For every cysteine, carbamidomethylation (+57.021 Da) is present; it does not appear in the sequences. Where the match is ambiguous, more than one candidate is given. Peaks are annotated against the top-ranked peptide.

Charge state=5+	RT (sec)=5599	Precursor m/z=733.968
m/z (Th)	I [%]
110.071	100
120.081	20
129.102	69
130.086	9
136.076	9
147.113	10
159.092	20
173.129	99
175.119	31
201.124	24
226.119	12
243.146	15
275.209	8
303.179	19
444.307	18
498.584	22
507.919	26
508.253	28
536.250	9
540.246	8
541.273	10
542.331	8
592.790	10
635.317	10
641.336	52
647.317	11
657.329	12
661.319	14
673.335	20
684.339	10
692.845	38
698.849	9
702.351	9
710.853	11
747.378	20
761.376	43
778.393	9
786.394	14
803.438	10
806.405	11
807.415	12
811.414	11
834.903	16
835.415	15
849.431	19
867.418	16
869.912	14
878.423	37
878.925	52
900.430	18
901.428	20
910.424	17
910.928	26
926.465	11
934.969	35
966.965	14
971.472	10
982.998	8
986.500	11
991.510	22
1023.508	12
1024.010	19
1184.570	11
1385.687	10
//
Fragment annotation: 110.071 = imm(H), 173.129 = a_2+, 878.925 = y_15-CH4SO++ 13C, 641.336 = y_10-CH4SO++, 761.376 = b_13++, 692.845 = b_12++, 878.423 = y_15-CH4SO++, 934.969 = y_16-CH4SO++, 175.119 = y_1+, 508.253 = b_13+++ 13C, 507.919 = b_13+++, 910.928 = y_15++ 13C, 201.124 = b_2+, 991.510 = y_17-CH4SO++, 901.428 = y_15-H2O++, 120.081 = imm(F), 673.335 = y_10++, 1024.010 = y_17++ 13C, 849.431 = b_7+, 444.307 = y_3+, 910.424 = y_15++, 243.146 = int(NK), 966.965 = y_16++, 657.329 = b_11++, 1023.508 = y_17++, 986.500 = b_8+, 635.317 = int(PTEAHV), 592.790 = b_10++, 684.339 = b_12-NH3++, 536.250 = int(PTEAH), 542.331 = b_5+
Hits: {"TVNKVCFHPTEAHVLLSGSQDGFM[Oxidation]KCFDLRR": 0.99}
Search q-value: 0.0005
Species: Homo sapiens
Precursor neutral mass: 3664.804 Da
Stretches of unproven order: T1-V2, N3-V5, C6-F7, P9-T10, S17-D21, G22-D28, L29-R30

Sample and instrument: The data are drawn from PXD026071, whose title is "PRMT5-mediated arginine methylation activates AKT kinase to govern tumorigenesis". Species: Homo sapiens. The digestion used trypsin. Fragmentation: HCD; instrument: Orbitrap Fusion Lumos.